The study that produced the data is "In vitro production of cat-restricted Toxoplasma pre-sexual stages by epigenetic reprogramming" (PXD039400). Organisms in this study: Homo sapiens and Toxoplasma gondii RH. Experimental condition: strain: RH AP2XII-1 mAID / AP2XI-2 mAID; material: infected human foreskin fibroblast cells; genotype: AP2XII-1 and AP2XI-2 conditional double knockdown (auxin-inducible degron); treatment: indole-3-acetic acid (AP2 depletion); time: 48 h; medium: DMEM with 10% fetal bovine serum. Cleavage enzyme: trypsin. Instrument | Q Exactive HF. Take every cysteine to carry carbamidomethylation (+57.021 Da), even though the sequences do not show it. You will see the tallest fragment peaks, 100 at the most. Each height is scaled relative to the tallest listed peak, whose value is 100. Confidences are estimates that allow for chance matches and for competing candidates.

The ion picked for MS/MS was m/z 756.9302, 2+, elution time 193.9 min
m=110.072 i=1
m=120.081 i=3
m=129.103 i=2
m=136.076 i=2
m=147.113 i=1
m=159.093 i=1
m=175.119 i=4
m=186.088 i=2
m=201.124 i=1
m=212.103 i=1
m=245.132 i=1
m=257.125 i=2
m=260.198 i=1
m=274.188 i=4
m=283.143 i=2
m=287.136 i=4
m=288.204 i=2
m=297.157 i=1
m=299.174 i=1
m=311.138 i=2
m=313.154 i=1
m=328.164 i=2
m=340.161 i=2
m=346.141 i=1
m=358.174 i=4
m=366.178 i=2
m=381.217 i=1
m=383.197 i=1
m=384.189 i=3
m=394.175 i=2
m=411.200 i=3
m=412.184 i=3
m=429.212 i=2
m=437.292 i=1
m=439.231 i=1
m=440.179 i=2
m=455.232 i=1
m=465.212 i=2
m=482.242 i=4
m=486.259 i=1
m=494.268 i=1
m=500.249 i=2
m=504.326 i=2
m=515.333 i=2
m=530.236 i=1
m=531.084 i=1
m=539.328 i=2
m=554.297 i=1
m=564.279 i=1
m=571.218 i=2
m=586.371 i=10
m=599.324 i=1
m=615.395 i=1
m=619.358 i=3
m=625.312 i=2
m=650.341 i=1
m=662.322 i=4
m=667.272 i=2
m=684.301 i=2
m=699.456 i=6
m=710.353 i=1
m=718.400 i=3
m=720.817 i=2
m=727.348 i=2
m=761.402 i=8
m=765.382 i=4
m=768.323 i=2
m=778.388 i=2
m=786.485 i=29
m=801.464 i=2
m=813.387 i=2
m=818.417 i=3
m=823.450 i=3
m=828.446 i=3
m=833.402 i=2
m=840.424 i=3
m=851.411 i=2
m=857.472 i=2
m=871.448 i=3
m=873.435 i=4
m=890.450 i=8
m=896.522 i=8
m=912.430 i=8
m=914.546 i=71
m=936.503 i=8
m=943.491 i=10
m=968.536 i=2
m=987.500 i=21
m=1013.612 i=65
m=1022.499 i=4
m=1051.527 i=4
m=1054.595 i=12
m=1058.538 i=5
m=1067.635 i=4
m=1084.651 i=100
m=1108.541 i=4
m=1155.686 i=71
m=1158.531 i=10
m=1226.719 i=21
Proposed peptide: TANAAAVQSIANILR [high]
Formula: C64H113N21O21
Error: +2.5 ppm
Matched intensity: 65%
Cleavages seen: 11 of 14
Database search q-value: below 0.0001
Source protein: T-complex protein 1 subunit alpha (BN1205_025520, B9PHJ9)
Precursor neutral mass: 1511.846 Da
Fragment assignments:
- 175.12: y1
- 186.09: internal AN
- 201.12: internal SI
- 257.13: internal ANA
- 287.14: b3
- 288.20: y2
- 299.17: internal AVQ
- 328.16: internal ANAA
- 340.16: b4-H2O
- 358.17: b4
- 411.20: b5-H2O
- 412.18: b5-NH3
- 429.21: b5
- 482.24: b6-H2O
- 500.25: b6
- 515.33: y4
- 586.37: y5
- 599.32: b7
- 699.46: y6
- 710.35: b8-NH3
- 786.49: y7
- 914.55: y8
- 1013.61: y9
- 1067.64: y10-NH3
- 1084.65: y10
- 1155.69: y11
- 1226.72: y12